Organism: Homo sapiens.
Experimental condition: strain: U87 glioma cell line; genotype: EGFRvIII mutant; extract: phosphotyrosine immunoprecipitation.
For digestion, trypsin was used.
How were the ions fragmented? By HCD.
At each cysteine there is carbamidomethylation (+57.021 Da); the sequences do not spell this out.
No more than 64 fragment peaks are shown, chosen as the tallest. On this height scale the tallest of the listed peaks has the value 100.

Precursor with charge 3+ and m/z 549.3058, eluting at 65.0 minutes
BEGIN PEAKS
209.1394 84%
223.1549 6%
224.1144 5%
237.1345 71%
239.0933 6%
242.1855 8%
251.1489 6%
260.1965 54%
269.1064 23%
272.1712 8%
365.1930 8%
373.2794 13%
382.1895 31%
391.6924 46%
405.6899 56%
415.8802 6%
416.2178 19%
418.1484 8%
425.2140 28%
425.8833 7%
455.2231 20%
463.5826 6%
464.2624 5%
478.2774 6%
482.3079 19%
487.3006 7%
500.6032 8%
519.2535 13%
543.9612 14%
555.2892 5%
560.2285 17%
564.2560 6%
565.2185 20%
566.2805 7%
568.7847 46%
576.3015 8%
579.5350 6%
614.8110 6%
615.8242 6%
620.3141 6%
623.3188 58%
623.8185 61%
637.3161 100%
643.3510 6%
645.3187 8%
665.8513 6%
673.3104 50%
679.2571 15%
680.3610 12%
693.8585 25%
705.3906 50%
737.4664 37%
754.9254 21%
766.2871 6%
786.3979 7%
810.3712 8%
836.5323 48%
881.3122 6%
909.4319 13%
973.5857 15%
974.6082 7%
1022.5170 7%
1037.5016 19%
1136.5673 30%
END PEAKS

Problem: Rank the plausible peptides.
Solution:
  HVYCLHVINHILK, 0.99

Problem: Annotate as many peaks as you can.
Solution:
209.1394 → a2
223.1549 → int LH-CO
237.1345 → b2
242.1855 → y2-H2O
251.1489 → int LH
260.1965 → y2
365.1930 → int INH
373.2794 → y3
382.1895 → b3-H2O
405.6899 → b6^2+
455.2231 → b7^2+
464.2624 → int HVIN
478.2774 → int INHI
487.3006 → y8^2+
560.2285 → b4
568.7847 → b9^2+
637.3161 → b10^2+
645.3187 → a5
673.3104 → b5
693.8585 → b11^2+
705.3906 → y11^2+
737.4664 → y6
754.9254 → y12^2+
810.3712 → b6
836.5323 → y7
909.4319 → b7
973.5857 → y8
1022.5170 → b8
1136.5673 → b9

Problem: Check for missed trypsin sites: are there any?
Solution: No, none.

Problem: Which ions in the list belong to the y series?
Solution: y2, y3, y6, y7, y8, y11 and y12.

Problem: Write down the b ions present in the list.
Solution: b2, b4, b5, b6, b7, b8, b9, b10 and b11.